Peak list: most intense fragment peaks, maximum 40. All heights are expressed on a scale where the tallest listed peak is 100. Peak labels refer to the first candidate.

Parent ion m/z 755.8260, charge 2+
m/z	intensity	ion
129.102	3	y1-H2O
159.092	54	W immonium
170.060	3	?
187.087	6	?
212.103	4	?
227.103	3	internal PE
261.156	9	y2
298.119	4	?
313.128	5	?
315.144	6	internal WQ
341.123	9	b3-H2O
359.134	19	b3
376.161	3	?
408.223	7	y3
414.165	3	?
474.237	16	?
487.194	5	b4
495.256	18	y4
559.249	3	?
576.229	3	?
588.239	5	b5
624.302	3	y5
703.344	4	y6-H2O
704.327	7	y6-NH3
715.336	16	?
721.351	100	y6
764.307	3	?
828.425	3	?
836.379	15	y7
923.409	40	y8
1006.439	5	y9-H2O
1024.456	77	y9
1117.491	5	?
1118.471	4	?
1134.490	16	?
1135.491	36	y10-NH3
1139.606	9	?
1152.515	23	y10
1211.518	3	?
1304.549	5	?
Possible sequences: {"DGWQTSDPESFNK": "almost certain"}
Modifications: none | Calculated mass: 1509.6372 Da | Matched intensity: 80% | Cleavages seen: 9 of 12 | Observed mass: 1509.637 Da | Residues the ladder does not order: D1-W3, N12-K13

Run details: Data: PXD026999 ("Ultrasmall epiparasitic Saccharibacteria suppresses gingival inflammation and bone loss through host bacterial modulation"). Species sampled: Schaalia odontolytica. The protein sample was treated with trypsin for digestion. The instrument in this experiment was Orbitrap Fusion.